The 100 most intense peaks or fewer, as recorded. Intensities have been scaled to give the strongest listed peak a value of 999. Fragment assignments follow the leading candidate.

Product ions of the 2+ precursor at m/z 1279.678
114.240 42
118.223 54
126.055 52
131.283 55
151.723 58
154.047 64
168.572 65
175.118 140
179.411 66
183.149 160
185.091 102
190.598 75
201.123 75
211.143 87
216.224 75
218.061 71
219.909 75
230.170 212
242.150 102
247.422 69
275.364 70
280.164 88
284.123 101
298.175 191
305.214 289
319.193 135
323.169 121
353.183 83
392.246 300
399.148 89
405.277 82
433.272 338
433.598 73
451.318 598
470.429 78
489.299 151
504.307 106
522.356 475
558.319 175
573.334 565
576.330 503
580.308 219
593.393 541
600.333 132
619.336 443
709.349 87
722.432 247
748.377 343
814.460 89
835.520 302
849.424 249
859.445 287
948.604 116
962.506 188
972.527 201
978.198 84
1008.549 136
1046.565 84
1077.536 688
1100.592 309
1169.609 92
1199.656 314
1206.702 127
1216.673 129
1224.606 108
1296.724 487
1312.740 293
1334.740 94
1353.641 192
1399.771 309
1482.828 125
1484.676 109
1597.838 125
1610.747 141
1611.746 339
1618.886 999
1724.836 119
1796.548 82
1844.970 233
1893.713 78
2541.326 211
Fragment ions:
451.318: y1
522.356: y2
593.393: y3
722.432: y4
835.520: y5
948.604: y6
1334.740: y9
433.272: b1
504.307: b2
619.336: b3
748.377: b4
849.424: b5
962.506: b6
1077.536: b7
1224.606: b8
1353.641: b9
1610.747: b11
405.277: a1
305.214: whole tag
Proposed peptide: (tmtpro)-QADETLDFEEQILEAAK(tmtpro) 99%
Calculated monoisotopic mass: 2557.3409 Da
Bond coverage: 15 of 16
Observed mass: 2557.341 Da

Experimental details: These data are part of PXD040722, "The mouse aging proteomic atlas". Species sampled: Mus musculus. Digest: trypsin. Instrument for these spectra: Orbitrap Fusion Lumos.